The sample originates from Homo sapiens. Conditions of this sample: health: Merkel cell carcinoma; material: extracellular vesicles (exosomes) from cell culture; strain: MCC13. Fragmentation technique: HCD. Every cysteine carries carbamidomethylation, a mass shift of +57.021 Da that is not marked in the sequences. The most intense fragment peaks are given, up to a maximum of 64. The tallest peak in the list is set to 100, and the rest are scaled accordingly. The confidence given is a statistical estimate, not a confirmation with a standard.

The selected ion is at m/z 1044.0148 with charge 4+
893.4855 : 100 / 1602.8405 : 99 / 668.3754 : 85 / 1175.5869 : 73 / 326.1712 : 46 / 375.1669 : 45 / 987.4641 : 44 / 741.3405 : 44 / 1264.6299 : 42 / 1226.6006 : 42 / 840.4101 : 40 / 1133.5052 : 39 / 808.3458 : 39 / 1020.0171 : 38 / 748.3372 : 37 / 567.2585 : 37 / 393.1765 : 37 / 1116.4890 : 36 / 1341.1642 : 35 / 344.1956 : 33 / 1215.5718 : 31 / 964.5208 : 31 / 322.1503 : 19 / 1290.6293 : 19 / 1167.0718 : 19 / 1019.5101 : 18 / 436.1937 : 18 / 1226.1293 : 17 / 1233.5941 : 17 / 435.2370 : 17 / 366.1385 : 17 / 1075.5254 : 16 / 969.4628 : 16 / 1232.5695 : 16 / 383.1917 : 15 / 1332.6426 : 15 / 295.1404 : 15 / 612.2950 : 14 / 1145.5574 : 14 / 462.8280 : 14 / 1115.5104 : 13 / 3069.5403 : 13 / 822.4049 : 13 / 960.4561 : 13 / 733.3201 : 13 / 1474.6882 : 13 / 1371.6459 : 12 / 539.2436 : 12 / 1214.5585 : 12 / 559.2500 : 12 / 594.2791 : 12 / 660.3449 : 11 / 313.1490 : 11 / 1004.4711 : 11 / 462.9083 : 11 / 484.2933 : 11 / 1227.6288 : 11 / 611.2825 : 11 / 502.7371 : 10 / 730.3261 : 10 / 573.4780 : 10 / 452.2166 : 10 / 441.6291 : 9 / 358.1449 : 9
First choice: QTYPSSSGPVEVFITETPSQPNSHPIQWNAPQPSHISK
ID confidence: probable
Other contenders: none found
Modifications: none | Chemical formula: C186H278N50O60 | Theoretical neutral mass: 4172.0239 Da | Error: +1.5 ppm | Matched intensity: 66% | Bonds covered: 16 of 37 | Protein match: Fibronectin (FN1, P02751) | Species: Homo sapiens | Measured neutral mass: 4172.030 Da
Peak annotations: 484.29 y4 | 668.38 y6 | 893.49 y8 | 964.52 y9 | 1264.63 y11 | 1602.84 y14 | 1019.51 y18++ | 1175.59 y21++ | 1226.13 y22++ | 1290.63 y23++ | 1341.16 y24++ | 393.18 b3 | 808.35 b8 | 1004.47 b10 | 1133.51 b11 | 1232.57 b12 | 326.17 y6-NH3++ | 1167.07 y21-NH3++ | 1332.64 y24-NH3++ | 375.17 b3-H2O | 559.25 b5-H2O | 733.32 b7-H2O | 1115.51 b11-H2O | 1116.49 b11-NH3 | 1214.56 b12-H2O | 1215.57 b12-NH3 | 295.14 int PSQ-H2O | 313.15 int PSQ | 322.15 int SHP | 383.19 int GPVE | 435.24 int SHPI | 436.19 int PNSH | 611.28 int PSQPNS | 660.34 int PQPSHI | 1020.02 y18++ M+1